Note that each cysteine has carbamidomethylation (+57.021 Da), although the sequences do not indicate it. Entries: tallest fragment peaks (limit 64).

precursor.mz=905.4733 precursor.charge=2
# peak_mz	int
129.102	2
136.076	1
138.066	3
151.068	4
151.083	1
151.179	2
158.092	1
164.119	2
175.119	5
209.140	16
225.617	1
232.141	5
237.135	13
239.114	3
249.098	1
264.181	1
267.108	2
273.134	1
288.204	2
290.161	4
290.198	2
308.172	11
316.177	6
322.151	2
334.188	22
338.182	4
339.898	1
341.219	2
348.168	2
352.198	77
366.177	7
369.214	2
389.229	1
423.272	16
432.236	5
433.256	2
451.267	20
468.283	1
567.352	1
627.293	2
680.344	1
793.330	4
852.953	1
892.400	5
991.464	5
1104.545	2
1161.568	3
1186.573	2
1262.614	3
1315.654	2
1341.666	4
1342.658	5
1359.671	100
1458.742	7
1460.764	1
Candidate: ITHVPTGIVVSCQNER (prob. 50%); else LTHVPTGIVVSCQNER (prob. 50%)
The sequence fits with Ile and with Leu.
Annotation (best match):
y12 1359.671
b3 352.198
b3-H2O 334.188
b4 451.267
a4 423.272
internal HV-CO 209.140
internal HV 237.135
y13 1458.742
y1 175.119
y12-NH3 1342.658
y8 991.464
y7 892.400
internal THV 338.182
y12-H2O 1341.666
y6 793.330
y10 1161.568
y11 1262.614
internal TH 239.114
b4-H2O 433.256
internal PTGI 369.214
y9 1104.545
internal PTGIVV 567.352
internal PTGIV 468.283
y1-NH3 158.092
y12 2+ 680.344

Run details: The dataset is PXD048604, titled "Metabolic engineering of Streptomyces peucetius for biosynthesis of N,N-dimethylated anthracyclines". Sample from Streptomyces peucetius subsp. caesius. The proteins were cleaved with trypsin. Fragmentation: HCD; instrument: Q Exactive HF.